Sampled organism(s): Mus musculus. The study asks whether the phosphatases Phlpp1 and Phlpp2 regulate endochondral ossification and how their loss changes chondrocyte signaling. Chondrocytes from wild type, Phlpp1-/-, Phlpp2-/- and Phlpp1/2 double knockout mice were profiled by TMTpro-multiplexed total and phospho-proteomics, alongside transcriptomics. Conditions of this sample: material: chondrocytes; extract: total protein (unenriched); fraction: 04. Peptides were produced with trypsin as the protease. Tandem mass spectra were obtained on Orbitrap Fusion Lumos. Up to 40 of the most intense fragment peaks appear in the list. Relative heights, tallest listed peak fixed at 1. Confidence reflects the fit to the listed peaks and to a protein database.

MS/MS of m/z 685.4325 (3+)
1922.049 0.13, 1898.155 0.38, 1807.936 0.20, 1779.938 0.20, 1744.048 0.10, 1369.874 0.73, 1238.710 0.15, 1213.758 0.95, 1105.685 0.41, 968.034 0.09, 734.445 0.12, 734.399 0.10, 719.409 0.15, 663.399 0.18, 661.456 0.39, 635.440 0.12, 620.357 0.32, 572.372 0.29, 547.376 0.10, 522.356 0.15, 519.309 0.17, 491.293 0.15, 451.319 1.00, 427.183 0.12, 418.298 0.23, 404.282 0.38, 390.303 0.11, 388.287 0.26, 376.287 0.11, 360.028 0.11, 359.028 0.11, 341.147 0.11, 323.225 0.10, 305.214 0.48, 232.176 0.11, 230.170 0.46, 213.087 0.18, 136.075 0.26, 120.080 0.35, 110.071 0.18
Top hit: [TMTpro]-WVELEK[TMTpro]PLK[TMTpro]
Chance of being right: 98%
Mods: a TMTpro tag on the N-terminus, a TMTpro tag on K6 and a TMTpro tag on K9
Formula: C79[13C]21H163N15[15N]6O23
Calculated mass: 2053.2757 Da
Mass error: -0.0 ppm
Matched intensity: 21%
Bonds covered: 4 of 8
Protein match: Tyrosine-protein phosphatase non-receptor type 14 (Ptpn14, Q62130)
Location: 75-83
Observed mass: 2053.276 Da
Residues the ladder does not order: V2-E3, L4-K6, P7-L8
Ion assignments:
tag ion 305.214
y1 451.319
b1 491.293
y3 661.456
b3 719.409